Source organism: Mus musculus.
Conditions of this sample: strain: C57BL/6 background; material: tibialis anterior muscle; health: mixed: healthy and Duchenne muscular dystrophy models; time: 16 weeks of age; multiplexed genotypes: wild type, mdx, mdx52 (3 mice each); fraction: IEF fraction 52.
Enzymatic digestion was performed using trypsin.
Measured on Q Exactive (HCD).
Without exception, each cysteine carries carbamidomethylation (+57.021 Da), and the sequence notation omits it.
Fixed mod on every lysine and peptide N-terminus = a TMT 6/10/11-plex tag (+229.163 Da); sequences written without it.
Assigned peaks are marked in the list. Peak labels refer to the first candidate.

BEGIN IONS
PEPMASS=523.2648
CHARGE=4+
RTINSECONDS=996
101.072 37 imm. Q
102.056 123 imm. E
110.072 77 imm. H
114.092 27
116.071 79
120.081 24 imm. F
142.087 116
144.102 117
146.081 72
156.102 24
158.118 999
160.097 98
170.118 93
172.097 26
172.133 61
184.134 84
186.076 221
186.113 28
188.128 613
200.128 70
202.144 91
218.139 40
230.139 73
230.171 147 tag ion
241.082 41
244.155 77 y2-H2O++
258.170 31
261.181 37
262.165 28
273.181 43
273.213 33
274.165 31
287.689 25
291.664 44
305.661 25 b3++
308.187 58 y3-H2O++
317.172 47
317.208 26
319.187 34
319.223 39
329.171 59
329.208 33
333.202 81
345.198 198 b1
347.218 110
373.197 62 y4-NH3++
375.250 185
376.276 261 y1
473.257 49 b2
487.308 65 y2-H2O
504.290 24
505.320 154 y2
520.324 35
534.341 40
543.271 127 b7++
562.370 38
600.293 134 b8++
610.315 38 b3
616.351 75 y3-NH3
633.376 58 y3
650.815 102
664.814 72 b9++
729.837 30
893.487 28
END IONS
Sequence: DQHFRGDNEEQEK
ID confidence: very strong
Modifications: only the fixed ones
Elemental formula: C82[13C]8H138N24[15N]2O31
Error: +3.4 ppm
Explained intensity: 31%
Bond coverage: 9 of 12
Residues the ladder does not order: F4-D7